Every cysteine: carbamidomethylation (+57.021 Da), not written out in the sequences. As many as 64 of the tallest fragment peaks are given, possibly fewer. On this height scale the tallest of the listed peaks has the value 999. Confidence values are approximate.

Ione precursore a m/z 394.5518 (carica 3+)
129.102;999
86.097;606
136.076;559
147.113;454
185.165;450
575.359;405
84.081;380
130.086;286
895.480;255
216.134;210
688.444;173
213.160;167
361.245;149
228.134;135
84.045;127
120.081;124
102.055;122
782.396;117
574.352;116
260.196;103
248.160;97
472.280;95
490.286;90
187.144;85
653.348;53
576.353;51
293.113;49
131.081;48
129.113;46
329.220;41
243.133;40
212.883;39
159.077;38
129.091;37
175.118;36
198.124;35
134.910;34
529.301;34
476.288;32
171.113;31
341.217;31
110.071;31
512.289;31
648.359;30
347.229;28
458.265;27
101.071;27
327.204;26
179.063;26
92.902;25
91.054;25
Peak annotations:
147.113: y1
260.196: y2
361.245: y3
490.286: y4
653.348: y5
782.396: y6
895.480: y7
512.289: y8 2+
159.077: b2
529.301: b5
129.102: y1-H2O
130.086: y1-NH3
472.280: y4-H2O
131.081: a2
198.124: int SK-H2O
216.134: int SK
243.133: int LE
293.113: int EY
329.220: int SKL
84.045: Imm-E-H2O
84.081: Imm-K-NH3
86.097: Imm-L/I
102.055: Imm-E
136.076: Imm-Y
Candidates:
#1 ASKLEYETIK, 0.99
PTMs: none
Precursor error: -0.3 ppm
Share of listed intensity explained: 68%
Bonds covered: 8 of 9
Neutral mass: 1180.634 Da
Order not fixed by the main ion series: A1-S2

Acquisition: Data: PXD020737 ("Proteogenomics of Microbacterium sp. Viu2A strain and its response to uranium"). Sampled organism(s): Microbacterium sp. The sample: strain: Viu2A. The proteins were cleaved with trypsin. Measured on Q Exactive HF.